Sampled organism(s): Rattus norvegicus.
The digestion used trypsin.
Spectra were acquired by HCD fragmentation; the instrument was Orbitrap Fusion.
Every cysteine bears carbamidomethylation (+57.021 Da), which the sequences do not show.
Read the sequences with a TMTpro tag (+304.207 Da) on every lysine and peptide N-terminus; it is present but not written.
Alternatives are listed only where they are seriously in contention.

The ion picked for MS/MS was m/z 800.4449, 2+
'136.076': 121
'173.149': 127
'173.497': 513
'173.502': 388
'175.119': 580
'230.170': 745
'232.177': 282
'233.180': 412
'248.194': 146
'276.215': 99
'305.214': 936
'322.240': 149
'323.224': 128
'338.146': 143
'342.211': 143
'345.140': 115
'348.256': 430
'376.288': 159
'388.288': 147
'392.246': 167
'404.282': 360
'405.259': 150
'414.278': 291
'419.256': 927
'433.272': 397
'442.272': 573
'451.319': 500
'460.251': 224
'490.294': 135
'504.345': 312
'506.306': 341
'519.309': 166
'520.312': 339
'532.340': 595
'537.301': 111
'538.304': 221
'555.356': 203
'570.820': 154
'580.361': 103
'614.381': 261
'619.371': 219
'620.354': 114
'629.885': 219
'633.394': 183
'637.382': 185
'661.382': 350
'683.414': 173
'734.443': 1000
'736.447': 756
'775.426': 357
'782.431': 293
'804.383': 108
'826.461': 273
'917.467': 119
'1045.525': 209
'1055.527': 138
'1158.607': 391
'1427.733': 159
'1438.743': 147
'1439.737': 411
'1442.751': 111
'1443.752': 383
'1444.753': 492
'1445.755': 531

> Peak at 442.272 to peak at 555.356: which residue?
A residue mass of 113.084, that of leucine or isoleucine (L/I), matches the observed gap of 113.084.

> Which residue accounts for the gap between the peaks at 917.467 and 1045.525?
The interval measures 128.058 and matches glutamine (Q), residue mass 128.059.

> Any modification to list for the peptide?
Modifications to report: none.

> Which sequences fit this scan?
HLQISQEIGDR
Confidence in the match: 0.99

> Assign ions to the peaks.
175.119: y1
305.214: cleaved tag
414.278: a1
442.272: b1
460.251: y4
555.356: b2
570.820: b7 2+
683.414: b3
804.383: y7
917.467: y8
1045.525: y9
1158.607: y10

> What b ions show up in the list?
b1, b2, b3 and b7.